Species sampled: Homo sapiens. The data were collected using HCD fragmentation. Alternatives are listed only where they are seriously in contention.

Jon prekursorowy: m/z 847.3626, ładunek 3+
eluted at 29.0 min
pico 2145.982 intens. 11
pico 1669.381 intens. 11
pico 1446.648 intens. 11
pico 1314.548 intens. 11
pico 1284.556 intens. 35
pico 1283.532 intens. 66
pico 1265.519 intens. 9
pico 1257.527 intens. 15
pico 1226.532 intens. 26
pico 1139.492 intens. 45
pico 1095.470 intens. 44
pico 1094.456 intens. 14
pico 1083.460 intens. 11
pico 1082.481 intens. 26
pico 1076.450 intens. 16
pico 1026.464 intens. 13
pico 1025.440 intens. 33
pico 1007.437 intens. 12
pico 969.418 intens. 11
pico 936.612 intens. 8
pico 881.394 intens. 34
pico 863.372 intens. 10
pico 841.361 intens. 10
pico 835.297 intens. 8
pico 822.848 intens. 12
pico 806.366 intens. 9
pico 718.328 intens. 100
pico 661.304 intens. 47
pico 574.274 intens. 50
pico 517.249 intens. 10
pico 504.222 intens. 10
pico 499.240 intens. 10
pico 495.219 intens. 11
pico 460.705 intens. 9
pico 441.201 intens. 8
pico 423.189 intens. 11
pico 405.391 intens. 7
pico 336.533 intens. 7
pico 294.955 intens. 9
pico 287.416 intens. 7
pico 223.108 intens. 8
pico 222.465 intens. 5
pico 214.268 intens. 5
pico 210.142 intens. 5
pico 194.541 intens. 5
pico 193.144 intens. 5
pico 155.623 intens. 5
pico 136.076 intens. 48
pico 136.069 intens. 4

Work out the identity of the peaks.
136.076	Y immonium
423.189	b11-H2O++
441.201	y11++
460.705	b12++
495.219	b13-H2O++
499.240	b7
504.222	b13++
517.249	y7
574.274	y8
661.304	y9
718.328	y10
806.366	b10
841.361	prec-H2O+++
863.372	b11
881.394	y11
1007.437	b13
1025.440	y13
1076.450	b14-H2O
1082.481	y14
1094.456	b14
1139.492	y15
1226.532	y16
1257.527	b15
1265.519	y17-H2O
1283.532	y17
1314.548	b16

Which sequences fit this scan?
RGGGGGGYGSGGSSYGSGGGSYGSGGGGGGGR [99%]

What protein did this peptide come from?
Keratin, type II cytoskeletal 1 (KRT1, P04264), residues 518 to 549.

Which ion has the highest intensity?
m/z 718.328 is labelled y10, which refers to the last 10 residues (GSGGGGGGGR), charge 1+.

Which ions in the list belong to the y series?
y7, y8, y9, y10, y11, y13, y14, y15, y16 and y17.

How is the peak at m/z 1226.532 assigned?
The peak at m/z 1226.532 is the ion y16, which here means the last 16 residues (SGGGSYGSGGGGGGGR), charge 1+.